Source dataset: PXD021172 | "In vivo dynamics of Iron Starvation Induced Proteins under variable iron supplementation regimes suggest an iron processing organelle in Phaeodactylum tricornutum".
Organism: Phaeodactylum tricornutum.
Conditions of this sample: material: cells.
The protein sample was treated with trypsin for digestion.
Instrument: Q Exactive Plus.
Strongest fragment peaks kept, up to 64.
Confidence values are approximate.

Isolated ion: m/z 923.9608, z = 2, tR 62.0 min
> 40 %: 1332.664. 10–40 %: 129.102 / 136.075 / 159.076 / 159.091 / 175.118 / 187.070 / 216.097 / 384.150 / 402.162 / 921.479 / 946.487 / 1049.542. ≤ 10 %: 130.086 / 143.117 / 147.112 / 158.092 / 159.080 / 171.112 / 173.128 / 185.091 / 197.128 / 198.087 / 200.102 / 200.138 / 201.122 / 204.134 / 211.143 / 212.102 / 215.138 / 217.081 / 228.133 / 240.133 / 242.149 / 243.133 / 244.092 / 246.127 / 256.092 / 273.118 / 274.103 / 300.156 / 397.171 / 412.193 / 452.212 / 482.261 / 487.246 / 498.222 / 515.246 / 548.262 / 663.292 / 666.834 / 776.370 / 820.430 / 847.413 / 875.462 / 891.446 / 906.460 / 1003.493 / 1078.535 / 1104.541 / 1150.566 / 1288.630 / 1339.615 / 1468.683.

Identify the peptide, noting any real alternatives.
GESQIPWQTSWGLTTR 99%

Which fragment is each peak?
{"1332.66": "y11", "216.10": "int. SQ", "187.07": "b2", "175.12": "y1", "384.15": "b4-H2O", "1049.54": "y9", "159.09": "Imm-W", "921.48": "y8", "402.16": "b4", "159.08": "a2", "171.11": "int. GL", "197.13": "int. LT-H2O", "274.10": "b3", "143.12": "int. GL-CO", "498.22": "b5-NH3", "215.14": "int. LT", "515.25": "b5", "217.08": "int. ES", "256.09": "b3-H2O", "242.15": "int. QI", "487.25": "a5", "820.43": "y7", "158.09": "y1-NH3", "211.14": "int. IP", "1339.62": "b12-H2O", "198.09": "int. SQ-H2O", "666.83": "y11++"}

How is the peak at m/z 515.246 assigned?
The ion observed at m/z 515.246 is b5. It represents the first 5 residues (GESQI), charge 1+.

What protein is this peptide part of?
proline--tRNA ligase (PTTT1_LOCUS33658, A0A8J9SD22), residues 225 to 240.

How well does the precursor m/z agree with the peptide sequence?
The calculated m/z equals 923.9578; accordingly, the error equals +3.3 ppm.